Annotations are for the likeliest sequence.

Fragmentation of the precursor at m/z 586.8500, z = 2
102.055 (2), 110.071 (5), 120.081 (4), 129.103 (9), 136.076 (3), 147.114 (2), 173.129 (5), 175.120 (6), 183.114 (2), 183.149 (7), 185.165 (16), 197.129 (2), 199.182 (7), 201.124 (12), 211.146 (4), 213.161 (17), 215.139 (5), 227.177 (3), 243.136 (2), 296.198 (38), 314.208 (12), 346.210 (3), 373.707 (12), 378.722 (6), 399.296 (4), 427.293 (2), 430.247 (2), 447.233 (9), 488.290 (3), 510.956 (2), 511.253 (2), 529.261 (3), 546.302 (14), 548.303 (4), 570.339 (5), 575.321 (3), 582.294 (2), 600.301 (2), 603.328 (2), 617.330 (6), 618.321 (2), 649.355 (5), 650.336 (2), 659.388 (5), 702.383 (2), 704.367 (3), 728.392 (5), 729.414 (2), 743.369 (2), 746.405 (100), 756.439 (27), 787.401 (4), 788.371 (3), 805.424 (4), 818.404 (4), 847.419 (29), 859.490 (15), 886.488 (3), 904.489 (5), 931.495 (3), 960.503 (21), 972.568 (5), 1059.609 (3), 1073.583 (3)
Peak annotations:
y1-H2O+	129.103
y1+	147.114
a2+	173.129
b2-H2O+	183.114
int(IP-CO)	183.149
int(II-CO)	199.182
b2+	201.124
int(IP)	211.146
int(II)	227.177
b3-H2O+	296.198
b3+	314.208
y4+	346.210
y8++	373.707
a4+	399.296
b4+	427.293
y9++	430.247
int(PTTTGA)	529.261
y6+	548.303
y7+	649.355
y8-H2O+	728.392
y8+	746.405
y9+	859.490
y10+	972.568
y11+	1059.609
Candidate: LSIIPTTTGAAK
ID confidence: confident, 99%
Modified residues: none; Chemical formula: C52H93N13O17; Theoretical neutral mass: 1171.6812 Da; Precursor error: +3.6 ppm; Intensity explained: 52%; Bond coverage: 8 of 11; Observed mass: 1171.685 Da

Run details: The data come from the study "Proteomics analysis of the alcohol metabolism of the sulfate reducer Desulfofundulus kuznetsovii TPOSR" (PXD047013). Sample source (organism): Desulfofundulus sp. TPOSR. Sample conditions: strain: TPOSR (DSM 110707); genome: GCF_011393055.1; material: cells; treatment: lactate (20 mM) as electron donor; time: mid-exponential phase. Digestion protease: trypsin. How were the spectra acquired? On Orbitrap Exploris 480, using HCD.